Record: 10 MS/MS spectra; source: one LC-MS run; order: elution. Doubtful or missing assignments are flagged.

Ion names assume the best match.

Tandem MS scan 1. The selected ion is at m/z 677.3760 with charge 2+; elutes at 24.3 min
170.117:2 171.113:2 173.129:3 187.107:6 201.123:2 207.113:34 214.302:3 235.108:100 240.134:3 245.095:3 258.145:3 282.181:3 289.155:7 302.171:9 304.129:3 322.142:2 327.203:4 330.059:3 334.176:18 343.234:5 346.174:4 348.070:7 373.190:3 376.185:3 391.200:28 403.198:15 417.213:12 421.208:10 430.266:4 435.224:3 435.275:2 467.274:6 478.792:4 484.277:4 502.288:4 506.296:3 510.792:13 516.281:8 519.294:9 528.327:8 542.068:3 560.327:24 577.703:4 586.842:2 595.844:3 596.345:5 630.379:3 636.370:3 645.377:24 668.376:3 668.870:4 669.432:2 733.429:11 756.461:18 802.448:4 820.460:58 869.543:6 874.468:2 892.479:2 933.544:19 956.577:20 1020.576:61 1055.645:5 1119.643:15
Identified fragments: 391.200: y3, 519.294: y4, 733.429: y5, 820.460: y6, 933.544: y7, 467.274: y7(2+), 1020.576: y8, 510.792: y8(2+), 1119.643: y9, 560.327: y9(2+), 595.844: y10(2+), 235.108: b2, 334.176: b3, 421.208: b4, 327.203: y3-CH4SO, 373.190: y3-H2O, 669.432: y5-CH4SO, 756.461: y6-CH4SO, 802.448: y6-H2O, 869.543: y7-CH4SO, 435.275: y7-CH4SO(2+), 956.577: y8-CH4SO, 478.792: y8-CH4SO(2+), 1055.645: y9-CH4SO, 528.327: y9-CH4SO(2+), 586.842: y10-H2O(2+), 403.198: b4-H2O, 516.281: b5-H2O, 207.113: a2, 645.377: p-CH4SO(2+), 668.376: p-H2O(2+), 171.113: int. AV, 173.129: int. SI-CO, 187.107: int. VS, 201.123: int. SI, 240.134: int. AVS-H2O, 245.095: int. PM[Oxidation], 258.145: int. AVS, 302.171: int. SK[hydroxyisobutyryl], 343.234: int. K[hydroxyisobutyryl]K, 430.266: int. SK[hydroxyisobutyryl]K, 502.288: int. SISK[hydroxyisobutyryl], 596.345: y10(2+) M+1
Best match: YAVSISK[hydroxyisobutyryl]KPM[Oxidation]K
Assignment confidence: 0.90

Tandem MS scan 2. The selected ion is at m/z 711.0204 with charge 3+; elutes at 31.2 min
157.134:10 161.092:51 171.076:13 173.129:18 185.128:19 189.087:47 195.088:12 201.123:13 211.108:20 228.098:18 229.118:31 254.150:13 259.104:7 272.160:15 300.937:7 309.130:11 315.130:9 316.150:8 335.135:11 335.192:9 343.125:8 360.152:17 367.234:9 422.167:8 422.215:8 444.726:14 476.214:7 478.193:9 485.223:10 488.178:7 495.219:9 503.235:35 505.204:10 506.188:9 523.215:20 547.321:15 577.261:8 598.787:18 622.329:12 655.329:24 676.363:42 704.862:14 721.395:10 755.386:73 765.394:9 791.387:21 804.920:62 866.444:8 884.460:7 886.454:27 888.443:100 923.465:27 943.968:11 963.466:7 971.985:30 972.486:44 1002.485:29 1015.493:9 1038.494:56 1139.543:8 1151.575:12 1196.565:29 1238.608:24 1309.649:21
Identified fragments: 547.321: y4, 676.363: y5, 791.387: y6, 888.443: y7, 444.726: y7(2+), 1002.485: y8, 1139.543: y9, 1196.565: y10, 598.787: y10(2+), 1309.649: y11, 655.329: y11(2+), 704.862: y12(2+), 755.386: y13(2+), 804.920: y14(2+), 886.454: y15(2+), 971.985: y17(2+), 1015.493: y18(2+), 189.087: b2, 360.152: b4, 523.215: b5, 963.466: y17-NH3(2+), 171.076: b2-H2O, 228.098: b3-H2O, 343.125: b4-NH3, 505.204: b5-H2O, 506.188: b5-NH3, 161.092: a2, 495.219: a5, 173.129: int. VT-CO, 195.088: int. GH, 201.123: int. VT, 259.104: int. SGN, 272.160: int. GK[hydroxyisobutyryl], 309.130: int. GHN, 335.135: int. GNY, 422.167: int. SGNY, 422.215: int. IGHN, 972.486: y17(2+) M+1
Best match: TSGNYVTVIGHNPDEGK[hydroxyisobutyryl]TR
Assignment confidence: 0.80

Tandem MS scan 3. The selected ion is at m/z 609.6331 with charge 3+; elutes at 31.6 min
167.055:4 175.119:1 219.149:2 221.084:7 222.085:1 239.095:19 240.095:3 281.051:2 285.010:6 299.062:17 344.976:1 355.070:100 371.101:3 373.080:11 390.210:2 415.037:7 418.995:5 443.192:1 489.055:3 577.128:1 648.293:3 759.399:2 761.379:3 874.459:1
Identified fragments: 175.119: y1, 648.293: y6, 761.379: y7, 874.459: y8, 219.149: a2
Best match: VFWHSSAHILGEASER isolated at M+1
Assignment confidence: 0.80
Next best: AHREHTVRASASSMMR - 0.05
More than one peptide fits the precursor and some of the fragments.

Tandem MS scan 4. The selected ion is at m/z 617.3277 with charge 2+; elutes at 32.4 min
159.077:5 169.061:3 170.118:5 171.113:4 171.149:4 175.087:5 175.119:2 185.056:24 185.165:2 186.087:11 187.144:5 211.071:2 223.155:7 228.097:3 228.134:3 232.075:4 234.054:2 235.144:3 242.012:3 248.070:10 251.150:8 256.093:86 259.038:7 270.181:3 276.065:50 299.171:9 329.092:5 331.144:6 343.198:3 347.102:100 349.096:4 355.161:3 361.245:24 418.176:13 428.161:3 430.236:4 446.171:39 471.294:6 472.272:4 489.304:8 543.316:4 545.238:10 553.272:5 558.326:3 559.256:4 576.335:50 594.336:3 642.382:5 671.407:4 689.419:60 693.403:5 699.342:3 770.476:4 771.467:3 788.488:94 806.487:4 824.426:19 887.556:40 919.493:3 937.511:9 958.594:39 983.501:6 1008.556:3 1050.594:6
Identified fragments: 361.245: y2, 489.304: y3, 576.335: y4, 689.419: y5, 788.488: y6, 887.556: y7, 958.594: y8, 276.065: b2, 347.102: b3, 446.171: b4, 545.238: b5, 471.294: y3-H2O, 472.272: y3-NH3, 558.326: y4-H2O, 671.407: y5-H2O, 770.476: y6-H2O, 771.467: y6-NH3, 329.092: b3-H2O, 428.161: b4-H2O, 248.070: a2, 418.176: a4, 171.113: int. AV, 232.075: int. C[Carbamidomethyl]A, 270.181: int. AVV, 331.144: int. C[Carbamidomethyl]AV, 343.198: int. QK[hydroxyisobutyryl], 543.316: int. LSQK[hydroxyisobutyryl]
Best match: DC[Carbamidomethyl]AVVLSQK[hydroxyisobutyryl]K
Assignment confidence: 0.85

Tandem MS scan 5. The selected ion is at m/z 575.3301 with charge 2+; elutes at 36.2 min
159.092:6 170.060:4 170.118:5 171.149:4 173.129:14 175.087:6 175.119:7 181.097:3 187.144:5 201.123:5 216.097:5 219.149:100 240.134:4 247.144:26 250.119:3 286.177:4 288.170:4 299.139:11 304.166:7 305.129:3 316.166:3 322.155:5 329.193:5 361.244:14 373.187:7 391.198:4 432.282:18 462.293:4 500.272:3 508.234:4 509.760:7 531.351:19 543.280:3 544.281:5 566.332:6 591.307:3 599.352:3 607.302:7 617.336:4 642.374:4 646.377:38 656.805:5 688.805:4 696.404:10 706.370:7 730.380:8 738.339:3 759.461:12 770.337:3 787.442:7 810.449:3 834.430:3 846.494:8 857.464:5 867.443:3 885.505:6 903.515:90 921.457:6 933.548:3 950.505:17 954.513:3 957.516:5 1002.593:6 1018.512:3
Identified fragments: 361.244: y2, 432.282: y3, 531.351: y4, 646.377: y5, 759.461: y6, 846.494: y7, 903.515: y8, 247.144: b2, 304.166: b3, 391.198: b4, 885.505: y8-H2O, 373.187: b4-H2O, 219.149: a2, 173.129: int. SI-CO, 201.123: int. SI, 286.177: int. AK[hydroxyisobutyryl], 500.272: int. DVAK[hydroxyisobutyryl]
Best match: FVGSIDVAK[hydroxyisobutyryl]K
Assignment confidence: 0.85

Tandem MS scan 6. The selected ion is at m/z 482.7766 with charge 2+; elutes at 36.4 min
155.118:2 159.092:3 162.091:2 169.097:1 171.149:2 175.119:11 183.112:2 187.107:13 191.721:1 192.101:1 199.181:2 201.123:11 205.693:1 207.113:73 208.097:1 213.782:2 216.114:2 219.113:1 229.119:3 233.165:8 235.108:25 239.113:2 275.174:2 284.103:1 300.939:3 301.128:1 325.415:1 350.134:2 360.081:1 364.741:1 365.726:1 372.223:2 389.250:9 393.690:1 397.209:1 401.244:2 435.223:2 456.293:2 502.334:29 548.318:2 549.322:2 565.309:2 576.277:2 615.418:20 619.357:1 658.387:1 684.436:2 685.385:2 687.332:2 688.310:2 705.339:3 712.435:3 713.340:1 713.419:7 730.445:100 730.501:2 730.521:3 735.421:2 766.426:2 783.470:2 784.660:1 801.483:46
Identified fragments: 175.119: y1, 389.250: y2, 502.334: y3, 615.418: y4, 730.445: y5, 365.726: y5(2+), 801.483: y6, 401.244: y6(2+), 235.108: b2, 350.134: b3, 372.223: y2-NH3, 712.435: y5-H2O, 713.419: y5-NH3, 783.470: y6-H2O, 207.113: a2, 201.123: int. DL-CO, 229.119: int. DL
Best match: YADLLK[hydroxyisobutyryl]R
Assignment confidence: 0.90

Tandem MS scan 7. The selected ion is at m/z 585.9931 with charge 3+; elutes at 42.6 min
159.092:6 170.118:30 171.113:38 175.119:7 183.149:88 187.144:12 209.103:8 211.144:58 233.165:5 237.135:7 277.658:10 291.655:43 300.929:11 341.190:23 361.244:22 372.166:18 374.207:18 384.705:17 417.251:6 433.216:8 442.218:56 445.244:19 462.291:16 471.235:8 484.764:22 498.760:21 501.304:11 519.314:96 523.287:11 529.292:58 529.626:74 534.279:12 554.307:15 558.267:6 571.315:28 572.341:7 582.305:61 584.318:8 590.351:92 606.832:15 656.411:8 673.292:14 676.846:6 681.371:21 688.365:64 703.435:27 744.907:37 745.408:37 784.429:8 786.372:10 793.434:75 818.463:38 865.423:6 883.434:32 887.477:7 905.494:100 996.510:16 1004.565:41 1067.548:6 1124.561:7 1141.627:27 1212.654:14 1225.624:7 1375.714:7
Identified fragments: 361.244: y2, 462.291: y3, 519.314: y4, 590.351: y5, 703.435: y6, 818.463: y7, 905.494: y8, 1004.565: y9, 1141.627: y10, 571.315: y10(2+), 1212.654: y11, 606.832: y11(2+), 1375.714: y12, 688.365: y12(2+), 744.907: y13(2+), 793.434: y14(2+), 529.292: y14(3+), 171.113: b2, 501.304: y4-H2O, 572.341: y5-H2O, 887.477: y8-H2O, 784.429: y14-H2O(2+), 183.149: int. IP-CO, 209.103: int. AH, 211.144: int. IP, 237.135: int. HV, 372.166: int. YAH, 374.207: int. PLY, 445.244: int. PLYA, 471.235: int. YAHV, 582.305: int. PLYAH, 681.371: int. PLYAHV, 529.626: y14(3+) M+1, 745.408: y13(2+) M+1
Best match: GIPLYAHVSDLAGTK[hydroxyisobutyryl]K
Assignment confidence: 0.90

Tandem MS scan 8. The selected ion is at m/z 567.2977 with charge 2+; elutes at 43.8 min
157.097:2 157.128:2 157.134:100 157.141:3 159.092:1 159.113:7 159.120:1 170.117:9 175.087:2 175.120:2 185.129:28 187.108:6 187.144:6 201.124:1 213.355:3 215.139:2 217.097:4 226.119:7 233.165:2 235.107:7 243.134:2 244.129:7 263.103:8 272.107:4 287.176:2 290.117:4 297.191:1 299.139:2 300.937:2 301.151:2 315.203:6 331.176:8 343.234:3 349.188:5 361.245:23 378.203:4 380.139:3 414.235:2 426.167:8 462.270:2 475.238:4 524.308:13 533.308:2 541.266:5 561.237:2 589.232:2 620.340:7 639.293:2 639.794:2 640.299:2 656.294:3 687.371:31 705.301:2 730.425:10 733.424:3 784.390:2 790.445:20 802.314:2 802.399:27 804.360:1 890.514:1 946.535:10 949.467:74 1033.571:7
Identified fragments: 361.245: y2, 524.308: y3, 687.371: y4, 802.399: y5, 949.467: y6, 475.238: y6(2+), 185.129: b2, 343.234: y2-H2O, 784.390: y5-H2O, 157.134: a2, 235.107: int. FD-CO, 263.103: int. FD, 378.203: int. YK[hydroxyisobutyryl], 426.167: int. FDY, 541.266: int. YYK[hydroxyisobutyryl], 589.232: int. FDYY, 656.294: int. DYYK[hydroxyisobutyryl]
Best match: AIFDYYK[hydroxyisobutyryl]K
Assignment confidence: 0.85
Next best: AIFDYYKK[hydroxyisobutyryl] - 0.05
The site of the modification is ambiguous.

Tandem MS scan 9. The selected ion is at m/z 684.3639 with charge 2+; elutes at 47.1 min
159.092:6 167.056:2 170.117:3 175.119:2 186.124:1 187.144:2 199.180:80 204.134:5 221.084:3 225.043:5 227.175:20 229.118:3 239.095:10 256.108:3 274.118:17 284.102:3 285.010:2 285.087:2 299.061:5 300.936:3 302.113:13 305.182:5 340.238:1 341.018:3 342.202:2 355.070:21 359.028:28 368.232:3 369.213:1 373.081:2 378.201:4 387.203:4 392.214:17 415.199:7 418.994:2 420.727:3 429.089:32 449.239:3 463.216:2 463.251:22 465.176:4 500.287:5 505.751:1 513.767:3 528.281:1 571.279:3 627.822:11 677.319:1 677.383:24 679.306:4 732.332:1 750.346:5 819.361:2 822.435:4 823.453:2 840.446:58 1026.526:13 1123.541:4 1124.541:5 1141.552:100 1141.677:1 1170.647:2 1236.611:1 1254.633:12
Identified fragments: 204.134: y2, 305.182: y3, 392.214: y4, 463.251: y5, 677.383: y6, 840.446: y7, 420.727: y7(2+), 1026.526: y8, 513.767: y8(2+), 1141.552: y9, 571.279: y9(2+), 1254.633: y10, 627.822: y10(2+), 227.175: b2, 342.202: b3, 528.281: b4, 186.124: y2-H2O, 822.435: y7-H2O, 1123.541: y9-H2O, 199.180: a2, 500.287: a4, 229.118: int. LD, 274.118: int. DW-CO, 302.113: int. DW, 378.201: int. YK[hydroxyisobutyryl], 415.199: int. LDW, 449.239: int. YK[hydroxyisobutyryl]A, 465.176: int. DWY, 679.306: int. DWYK[hydroxyisobutyryl], 159.092: imm. W, 1124.541: y9-H2O M+1
Best match: ILDWYK[hydroxyisobutyryl]ASTGK
Assignment confidence: 0.90

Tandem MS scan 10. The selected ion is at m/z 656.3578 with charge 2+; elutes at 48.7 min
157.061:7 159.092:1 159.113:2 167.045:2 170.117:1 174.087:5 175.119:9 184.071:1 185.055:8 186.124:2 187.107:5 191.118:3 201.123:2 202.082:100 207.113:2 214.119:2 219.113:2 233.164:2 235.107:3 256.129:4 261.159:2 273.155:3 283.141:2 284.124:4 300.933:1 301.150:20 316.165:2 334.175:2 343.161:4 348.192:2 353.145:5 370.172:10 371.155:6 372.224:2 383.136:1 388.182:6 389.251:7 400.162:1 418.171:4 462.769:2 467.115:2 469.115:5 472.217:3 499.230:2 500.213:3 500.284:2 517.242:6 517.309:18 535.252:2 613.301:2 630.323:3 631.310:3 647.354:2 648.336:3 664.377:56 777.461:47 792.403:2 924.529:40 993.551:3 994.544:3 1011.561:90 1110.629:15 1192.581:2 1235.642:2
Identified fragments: 175.119: y1, 389.251: y2, 517.309: y3, 664.377: y4, 777.461: y5, 924.529: y6, 462.769: y6(2+), 1011.561: y7, 1110.629: y8, 202.082: b2, 301.150: b3, 388.182: b4, 535.252: b5, 648.336: b6, 372.224: y2-NH3, 500.284: y3-NH3, 993.551: y7-H2O, 994.544: y7-NH3, 184.071: b2-H2O, 185.055: b2-NH3, 283.141: b3-H2O, 284.124: b3-NH3, 370.172: b4-H2O, 371.155: b4-NH3, 517.242: b5-H2O, 630.323: b6-H2O, 631.310: b6-NH3, 174.087: a2, 273.155: a3, 647.354: p-H2O(2+), 159.113: int. VS-CO, 186.124: int. NV-CO, 187.107: int. VS, 207.113: int. SF-CO, 214.119: int. NV, 233.164: int. FL-CO, 235.107: int. SF, 261.159: int. FL, 316.165: int. VSF-H2O, 334.175: int. VSF, 348.192: int. SFL
Best match: SNVSFLFQK[hydroxyisobutyryl]R
Assignment confidence: 0.90

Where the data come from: Sample details: organism: Botrytis cinerea; strain: B05.10; material: mycelium; genotype: wild type; medium: YEPD; extract: anti-lactyllysine enriched tryptic peptides. The digesting enzyme was trypsin. Note that the data were acquired on Q Exactive HF with HCD fragmentation.